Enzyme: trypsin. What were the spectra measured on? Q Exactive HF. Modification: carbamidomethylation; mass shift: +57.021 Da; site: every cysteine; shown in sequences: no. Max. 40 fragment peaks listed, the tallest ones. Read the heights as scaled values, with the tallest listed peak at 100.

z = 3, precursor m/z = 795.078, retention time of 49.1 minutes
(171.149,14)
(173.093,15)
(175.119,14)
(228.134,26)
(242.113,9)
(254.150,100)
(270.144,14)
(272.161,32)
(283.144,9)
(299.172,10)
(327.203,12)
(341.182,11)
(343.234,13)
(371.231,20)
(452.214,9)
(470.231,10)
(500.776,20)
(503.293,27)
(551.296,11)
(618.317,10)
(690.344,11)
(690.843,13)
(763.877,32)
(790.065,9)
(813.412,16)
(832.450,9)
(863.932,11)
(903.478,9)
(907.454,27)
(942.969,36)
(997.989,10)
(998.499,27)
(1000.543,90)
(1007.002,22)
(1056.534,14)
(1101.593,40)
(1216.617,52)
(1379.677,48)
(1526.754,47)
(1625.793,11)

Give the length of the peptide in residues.
Residues: 22.

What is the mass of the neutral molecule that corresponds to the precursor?
2382.212 Da = 3 × (m/z − 1.00728).

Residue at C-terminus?
It is arginine (R).

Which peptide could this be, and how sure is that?
1. ATVVQASTVFYDTPATLDKAER	confident, 99%

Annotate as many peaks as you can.
b2	173.093
y1	175.119
int(VQ)	228.134
b3-H2O	254.150
int(TPA)	270.144
b3	272.161
int(VQA)	299.172
int(VVQ)	327.203
a4	343.234
b4	371.231
y9^2+	500.776
y4	503.293
y10^2+	551.296
y5	618.317
y12^2+	690.344
y12^2+ iso1	690.843
y13^2+	763.877
y14^2+	813.412
y7	832.450
y15^2+	863.932
y8	903.478
y16^2+	907.454
y17^2+	942.969
y18-H2O^2+	997.989
y18-NH3^2+	998.499
y9	1000.543
y18^2+	1007.002
y19^2+	1056.534
y10	1101.593
y11	1216.617
y12	1379.677
y13	1526.754

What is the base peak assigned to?
That's b3-H2O at m/z 254.150, in other words the first 3 residues (ATV), charge 1+ after loss of water.

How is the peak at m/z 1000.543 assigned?
The peak at m/z 1000.543 is assigned to y9, which represents the last 9 residues (PATLDKAER), charge 1+.